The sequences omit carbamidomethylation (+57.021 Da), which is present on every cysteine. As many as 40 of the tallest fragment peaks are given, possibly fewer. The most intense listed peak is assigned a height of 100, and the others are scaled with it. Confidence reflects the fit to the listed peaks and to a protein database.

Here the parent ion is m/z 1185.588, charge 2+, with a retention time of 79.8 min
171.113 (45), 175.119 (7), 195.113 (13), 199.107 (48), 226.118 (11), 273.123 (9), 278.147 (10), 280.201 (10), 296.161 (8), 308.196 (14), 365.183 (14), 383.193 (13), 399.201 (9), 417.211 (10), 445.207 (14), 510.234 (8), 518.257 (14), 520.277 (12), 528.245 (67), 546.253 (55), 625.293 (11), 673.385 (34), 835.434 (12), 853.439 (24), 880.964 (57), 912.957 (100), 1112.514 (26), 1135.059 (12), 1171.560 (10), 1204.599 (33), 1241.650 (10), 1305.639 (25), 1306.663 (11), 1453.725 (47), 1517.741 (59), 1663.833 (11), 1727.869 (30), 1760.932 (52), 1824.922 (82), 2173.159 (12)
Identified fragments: 673.385 -> y6 | 1204.599 -> y10 | 1305.639 -> y11 | 1517.741 -> y13 | 1727.869 -> y15 | 1824.922 -> y16 | 912.957 -> y16 2+ | 1135.059 -> y20 2+ | 199.107 -> b2 | 296.161 -> b3 | 383.193 -> b4 | 546.253 -> b5 | 853.439 -> b8 | 1241.650 -> y11-CH4SO | 1453.725 -> y13-CH4SO | 880.964 -> y16-CH4SO 2+ | 278.147 -> b3-H2O | 365.183 -> b4-H2O | 528.245 -> b5-H2O | 625.293 -> b6-H2O | 835.434 -> b8-H2O | 171.113 -> a2 | 518.257 -> a5 | 195.113 -> int PP | 308.196 -> int PPI | 445.207 -> int PPSY | 520.277 -> int PPIPD
Plausible peptides: {"TPPSYPPIPDTPWM(ox)TPTQSLK": 0.99}
Modifications: oxidation on M14; Monoisotopic mass: 2369.1613 Da; Cleavages seen: 10 of 20; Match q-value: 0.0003; From protein: Ubiquitin-like domain-containing protein (PANT1444_LOCUS358, A0A7S0H5B8); Location: 86-106; Taxon: Phaeocystis antarctica

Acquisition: The specimen is from Phaeocystis antarctica. Protease: trypsin. Which instrument? Q Exactive.